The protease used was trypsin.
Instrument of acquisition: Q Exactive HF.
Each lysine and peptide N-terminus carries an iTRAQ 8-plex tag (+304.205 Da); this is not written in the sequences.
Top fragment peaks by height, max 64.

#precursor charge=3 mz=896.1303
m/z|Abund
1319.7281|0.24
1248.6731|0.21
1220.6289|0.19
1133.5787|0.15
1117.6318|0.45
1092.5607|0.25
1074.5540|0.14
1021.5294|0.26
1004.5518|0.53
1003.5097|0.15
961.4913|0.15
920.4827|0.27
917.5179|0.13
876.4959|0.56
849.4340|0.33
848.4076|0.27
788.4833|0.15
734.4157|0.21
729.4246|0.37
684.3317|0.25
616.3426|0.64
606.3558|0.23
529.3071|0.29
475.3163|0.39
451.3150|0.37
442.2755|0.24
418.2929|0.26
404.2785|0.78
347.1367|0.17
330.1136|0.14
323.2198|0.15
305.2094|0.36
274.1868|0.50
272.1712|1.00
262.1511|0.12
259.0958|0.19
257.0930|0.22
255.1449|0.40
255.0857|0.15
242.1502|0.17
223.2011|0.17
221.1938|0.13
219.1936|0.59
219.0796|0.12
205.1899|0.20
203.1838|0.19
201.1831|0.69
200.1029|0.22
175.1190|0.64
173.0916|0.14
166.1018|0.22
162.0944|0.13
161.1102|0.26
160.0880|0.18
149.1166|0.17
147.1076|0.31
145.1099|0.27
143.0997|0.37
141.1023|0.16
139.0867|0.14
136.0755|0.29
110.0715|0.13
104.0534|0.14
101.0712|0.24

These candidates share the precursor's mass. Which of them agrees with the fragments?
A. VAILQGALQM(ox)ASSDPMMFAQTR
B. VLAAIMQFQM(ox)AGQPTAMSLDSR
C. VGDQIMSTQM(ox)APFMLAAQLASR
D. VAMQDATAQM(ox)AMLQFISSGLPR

Answer: D

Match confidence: 0.99
Marked peaks: imm. Q 101.07; imm. M 104.05; internal AT 173.09; y1 175.12; internal AQ 200.10; internal M(ox)A 219.08; internal LQ 242.15; y2-NH3 255.14; y2 272.17; whole tag 305.21; internal AQM(ox) 347.14; b1 404.28; y4 442.28; b2 475.32; y5 529.31; b3 606.36; y6 616.34; y7 729.42; b4 734.42; b5 849.43; y8 876.50; b6 920.48; b7-H2O 1003.51; y9 1004.55; b7 1021.53; b8-H2O 1074.55; b8 1092.56; y10 1117.63; b9 1220.63; y11 1248.67; y12 1319.73